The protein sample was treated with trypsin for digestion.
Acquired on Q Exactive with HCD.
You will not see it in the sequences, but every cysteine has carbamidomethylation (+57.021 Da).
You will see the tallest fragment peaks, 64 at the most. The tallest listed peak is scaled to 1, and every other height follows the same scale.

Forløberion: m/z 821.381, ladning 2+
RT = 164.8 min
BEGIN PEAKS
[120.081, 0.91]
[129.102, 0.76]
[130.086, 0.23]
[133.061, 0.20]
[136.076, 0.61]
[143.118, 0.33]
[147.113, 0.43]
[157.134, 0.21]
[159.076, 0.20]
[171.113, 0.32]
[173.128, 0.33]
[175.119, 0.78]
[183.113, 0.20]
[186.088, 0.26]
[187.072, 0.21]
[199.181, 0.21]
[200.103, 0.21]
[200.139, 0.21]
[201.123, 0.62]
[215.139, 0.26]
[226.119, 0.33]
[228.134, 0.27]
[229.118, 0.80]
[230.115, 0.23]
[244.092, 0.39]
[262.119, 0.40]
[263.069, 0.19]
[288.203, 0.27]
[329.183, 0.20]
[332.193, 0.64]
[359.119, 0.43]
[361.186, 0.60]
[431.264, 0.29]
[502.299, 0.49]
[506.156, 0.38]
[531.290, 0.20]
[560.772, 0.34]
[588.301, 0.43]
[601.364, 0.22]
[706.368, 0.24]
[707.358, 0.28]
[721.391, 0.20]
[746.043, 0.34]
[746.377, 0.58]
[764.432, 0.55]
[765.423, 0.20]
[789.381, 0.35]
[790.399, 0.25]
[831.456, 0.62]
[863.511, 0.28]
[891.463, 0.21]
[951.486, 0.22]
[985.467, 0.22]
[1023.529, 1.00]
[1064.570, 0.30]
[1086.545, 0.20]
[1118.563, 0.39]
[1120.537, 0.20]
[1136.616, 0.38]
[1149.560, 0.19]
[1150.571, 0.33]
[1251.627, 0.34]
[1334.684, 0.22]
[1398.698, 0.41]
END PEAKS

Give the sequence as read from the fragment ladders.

The precursor has m/z 821.381 and charge 2+, which gives a neutral mass of 1640.747 Da.

Beginning at water plus a proton (19.018), read the y ions from the C-terminus:
y1 147.113: +128.095 = K
y3 332.193: +185.080 = a gap consistent with A + N, or G + Q
y4 431.264: +99.071 = V
y5 502.299: +71.035 = A
y6 601.364: +99.065 = V
y7 764.432: +163.068 = Y
y8 863.511: +99.079 = V
y9 1023.529: +160.018 = C(+57.02)
y10 1136.616: +113.087 = L/I
y12 1398.698: +262.082 = a gap consistent with D + F, or D + M(+15.99), or M + M
Subtracting the last y ion from MH+: 243.06 = a gap, left open

Reading from the N-terminal end, the b series starts at a proton (1.007):
b2 244.092: +243.085 = a gap consistent with D + Q, or E + N, or G + W
b3 359.119: +115.027 = D
b4 506.156: +147.037 = M(+15.99)

Partial sequence: <gap 243.085>DM[Oxidation]LCVYVAV<gap 185.080>K. Each L may be isoleucine.

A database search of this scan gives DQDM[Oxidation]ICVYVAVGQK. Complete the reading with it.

DQ accounts for the 243.085 gap (calc. 243.086).
GQ accounts for the 185.080 gap (calc. 185.080).
The peptide's calculated mass is 1640.754 Da.

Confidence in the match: 99%
Labelled peaks:
147.113 y1
332.193 y3
431.264 y4
502.299 y5
601.364 y6
764.432 y7
863.511 y8
1023.529 y9
1136.616 y10
1398.698 y12
244.092 b2
359.119 b3
506.156 b4
129.102 y1-H2O
130.086 y1-NH3
1334.684 y12-CH4SO
789.381 precursor-CH4SO^2+
228.134 int. AVG
136.076 imm(Y)